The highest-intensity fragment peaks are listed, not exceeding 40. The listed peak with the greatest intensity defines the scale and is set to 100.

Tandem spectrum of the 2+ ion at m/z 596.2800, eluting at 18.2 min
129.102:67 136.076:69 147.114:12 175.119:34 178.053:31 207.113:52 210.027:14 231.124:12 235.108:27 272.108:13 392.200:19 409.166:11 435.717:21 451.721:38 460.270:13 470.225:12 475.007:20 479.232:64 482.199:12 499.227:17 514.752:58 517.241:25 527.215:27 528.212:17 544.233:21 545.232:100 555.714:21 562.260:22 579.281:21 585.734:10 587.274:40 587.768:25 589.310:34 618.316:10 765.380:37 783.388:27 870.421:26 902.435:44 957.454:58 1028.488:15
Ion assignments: 136.076: Y immonium, 479.232: y_7++, 514.752: y_8++, 957.454: y_7, 207.113: a_2, 587.274: parent-H2O++, 765.380: y_5-H2O, 589.310: y_4, 175.119: y_1, 783.388: y_5, 235.108: b_2, 870.421: y_6, 587.768: parent-NH3++, 435.717: y_6++, 392.200: y_5++, 1028.488: y_8, 460.270: y_3, 470.225: y_7-H2O++, 409.166: b_4
Call: YASSH(+57.02)EWVR (confidence 90%)
Calculated monoisotopic mass: 1190.5469 Da; Mass error: -1.2 ppm; Matched intensity: 54%; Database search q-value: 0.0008; Observed mass: 1190.545 Da; Stretches of unproven order: W7-V8

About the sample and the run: Digestion protease: trypsin. Fragment spectra were generated by HCD and measured on LTQ Orbitrap Elite.